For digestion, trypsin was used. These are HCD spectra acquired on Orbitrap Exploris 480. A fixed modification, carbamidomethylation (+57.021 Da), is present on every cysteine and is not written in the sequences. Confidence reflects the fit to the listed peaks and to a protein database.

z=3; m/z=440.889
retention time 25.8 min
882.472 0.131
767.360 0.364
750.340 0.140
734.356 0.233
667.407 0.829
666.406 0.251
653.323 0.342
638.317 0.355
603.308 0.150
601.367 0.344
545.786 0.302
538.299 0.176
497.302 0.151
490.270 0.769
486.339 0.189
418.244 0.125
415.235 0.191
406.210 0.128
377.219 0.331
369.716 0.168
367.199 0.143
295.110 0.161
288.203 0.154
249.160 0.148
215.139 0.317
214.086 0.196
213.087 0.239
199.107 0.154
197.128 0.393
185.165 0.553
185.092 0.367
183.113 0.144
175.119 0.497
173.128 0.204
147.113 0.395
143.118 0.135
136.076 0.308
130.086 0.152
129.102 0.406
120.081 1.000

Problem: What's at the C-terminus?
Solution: R (arginine).

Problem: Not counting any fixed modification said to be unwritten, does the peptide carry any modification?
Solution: No, there is none to report.

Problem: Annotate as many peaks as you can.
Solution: y1 (175.119); y2 (288.203); y4 (486.339); y5 (601.367); y6^2 (369.716); y8 (882.472); y9^2 (490.270); b2 (213.087); y10-H2O^2 (545.786); a2 (185.092)

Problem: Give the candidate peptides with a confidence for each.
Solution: DPEPGSHDVVIR, high, 99%